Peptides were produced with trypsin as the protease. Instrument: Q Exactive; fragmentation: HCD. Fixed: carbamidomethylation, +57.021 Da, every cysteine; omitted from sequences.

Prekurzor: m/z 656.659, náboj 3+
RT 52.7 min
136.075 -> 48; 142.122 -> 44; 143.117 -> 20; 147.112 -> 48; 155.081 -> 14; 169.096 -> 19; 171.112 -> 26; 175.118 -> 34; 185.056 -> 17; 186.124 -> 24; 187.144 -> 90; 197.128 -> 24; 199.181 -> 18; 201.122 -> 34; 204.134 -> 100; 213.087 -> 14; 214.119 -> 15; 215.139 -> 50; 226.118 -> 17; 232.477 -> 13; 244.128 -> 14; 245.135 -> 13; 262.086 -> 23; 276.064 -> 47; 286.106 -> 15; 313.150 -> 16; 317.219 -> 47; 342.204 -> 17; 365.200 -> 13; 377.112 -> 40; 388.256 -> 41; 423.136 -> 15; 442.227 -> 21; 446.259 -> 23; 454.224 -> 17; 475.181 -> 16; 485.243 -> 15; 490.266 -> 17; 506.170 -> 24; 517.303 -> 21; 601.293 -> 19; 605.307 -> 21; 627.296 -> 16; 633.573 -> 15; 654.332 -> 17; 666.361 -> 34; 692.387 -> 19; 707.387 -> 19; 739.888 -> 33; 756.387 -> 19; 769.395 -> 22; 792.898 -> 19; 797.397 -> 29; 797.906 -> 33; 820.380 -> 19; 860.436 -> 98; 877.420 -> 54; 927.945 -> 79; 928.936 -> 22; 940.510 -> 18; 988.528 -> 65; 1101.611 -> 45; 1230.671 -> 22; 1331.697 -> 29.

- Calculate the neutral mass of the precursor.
  1966.955 Da = 3 × (m/z − 1.00728).

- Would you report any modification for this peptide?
  Nope.

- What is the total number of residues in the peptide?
  Residue count: 17.

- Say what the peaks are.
  y1: 147.112
y2: 204.134
y3: 317.219
y4: 388.256
y5: 517.303
y8: 860.436
y9: 988.528
y10: 1101.611
y11: 1230.671
y12: 1331.697
y12++: 666.361
y13++: 739.888
y14++: 797.397
y15++: 877.420
y16++: 927.945
b2: 215.139
y2-H2O: 186.124
b2-H2O: 197.128
a2: 187.144
internal LG-CO: 143.117
internal LG: 171.112
internal KD: 244.128
internal TC: 262.086
internal CD: 276.064
internal TCD: 377.112
internal CDF: 423.136

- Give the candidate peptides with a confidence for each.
  1. ITCDFTELKDDLEALGK (confidence 99%)

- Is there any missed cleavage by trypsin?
  Number missed: 1, directly after K9.

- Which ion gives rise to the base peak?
  What appears at m/z 204.134 is y2, namely the last 2 residues (GK), charge 1+.